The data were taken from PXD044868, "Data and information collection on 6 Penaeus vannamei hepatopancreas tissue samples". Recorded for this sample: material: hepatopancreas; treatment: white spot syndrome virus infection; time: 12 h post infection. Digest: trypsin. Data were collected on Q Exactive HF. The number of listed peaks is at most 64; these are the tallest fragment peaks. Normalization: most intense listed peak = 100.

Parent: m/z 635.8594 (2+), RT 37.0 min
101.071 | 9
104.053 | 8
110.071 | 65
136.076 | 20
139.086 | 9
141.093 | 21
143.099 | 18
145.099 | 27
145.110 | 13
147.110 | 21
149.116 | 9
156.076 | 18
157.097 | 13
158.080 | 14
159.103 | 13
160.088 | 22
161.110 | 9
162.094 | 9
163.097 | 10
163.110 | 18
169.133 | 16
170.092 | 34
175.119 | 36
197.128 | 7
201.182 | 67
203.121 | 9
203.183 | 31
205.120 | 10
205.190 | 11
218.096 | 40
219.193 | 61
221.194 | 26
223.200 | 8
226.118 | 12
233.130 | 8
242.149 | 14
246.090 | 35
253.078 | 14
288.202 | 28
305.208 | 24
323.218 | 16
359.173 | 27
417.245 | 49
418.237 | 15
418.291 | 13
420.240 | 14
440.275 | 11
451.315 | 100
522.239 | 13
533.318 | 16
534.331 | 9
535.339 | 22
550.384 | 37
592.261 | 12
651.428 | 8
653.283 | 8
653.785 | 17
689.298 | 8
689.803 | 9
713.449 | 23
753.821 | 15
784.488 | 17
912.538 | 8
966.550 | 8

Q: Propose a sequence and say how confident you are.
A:
  NMLQAYVK(+304.21) (prob. 99%)

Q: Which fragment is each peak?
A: {"451.315": "y1+", "218.096": "a2+", "550.384": "y2+", "246.090": "b2+", "359.173": "b3+", "713.449": "y3+", "136.076": "imm. Y", "784.488": "y4+", "101.071": "imm. Q", "912.538": "y5+", "104.053": "imm. M"}

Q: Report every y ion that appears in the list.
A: y1, y2, y3, y4 and y5.

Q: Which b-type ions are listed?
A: b2 and b3.

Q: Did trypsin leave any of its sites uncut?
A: No missed cleavages.

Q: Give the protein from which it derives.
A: NAD(+) ADP-ribosyltransferase (C7M84_003327, A0A3R7PNU5), residues 294 to 301.